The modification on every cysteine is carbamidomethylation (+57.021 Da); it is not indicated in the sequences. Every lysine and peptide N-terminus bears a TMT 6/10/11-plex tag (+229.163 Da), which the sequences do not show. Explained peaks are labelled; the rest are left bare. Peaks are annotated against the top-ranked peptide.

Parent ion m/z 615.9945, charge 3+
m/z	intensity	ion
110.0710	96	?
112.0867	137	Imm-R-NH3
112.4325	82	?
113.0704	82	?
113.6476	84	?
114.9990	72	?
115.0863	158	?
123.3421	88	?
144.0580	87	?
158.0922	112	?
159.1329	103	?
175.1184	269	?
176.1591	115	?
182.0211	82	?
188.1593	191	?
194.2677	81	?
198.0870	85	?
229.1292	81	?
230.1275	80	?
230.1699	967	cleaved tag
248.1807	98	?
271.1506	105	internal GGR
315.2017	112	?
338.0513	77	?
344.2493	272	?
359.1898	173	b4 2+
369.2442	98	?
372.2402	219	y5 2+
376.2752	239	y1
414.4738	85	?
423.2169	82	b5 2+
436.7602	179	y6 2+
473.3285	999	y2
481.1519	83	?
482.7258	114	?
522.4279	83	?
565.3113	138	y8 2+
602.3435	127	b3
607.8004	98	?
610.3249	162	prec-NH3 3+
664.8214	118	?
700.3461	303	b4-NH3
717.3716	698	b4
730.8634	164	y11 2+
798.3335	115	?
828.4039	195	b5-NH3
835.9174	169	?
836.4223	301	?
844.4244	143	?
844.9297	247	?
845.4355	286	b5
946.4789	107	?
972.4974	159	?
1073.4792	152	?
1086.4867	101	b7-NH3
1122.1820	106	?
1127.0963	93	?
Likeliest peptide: RSEDQEEGGRPK
Chance of being right: 0.90
Molecular formula: C70[13C]8H130N22[15N]2O27 | Mass error: -7.0 ppm | Intensity explained: 52% | Precursor neutral mass: 1844.962 Da | Residues the ladder does not order: S2-E3, G8-R10

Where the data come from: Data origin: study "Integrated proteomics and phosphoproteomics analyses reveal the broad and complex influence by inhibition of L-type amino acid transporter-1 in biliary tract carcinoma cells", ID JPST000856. Source organism: Homo sapiens. Recorded for this sample: strain: KKU-213; material: biliary tract cancer cells; extract: whole proteome. Protease: trypsin. Note that the instrument was Q Exactive.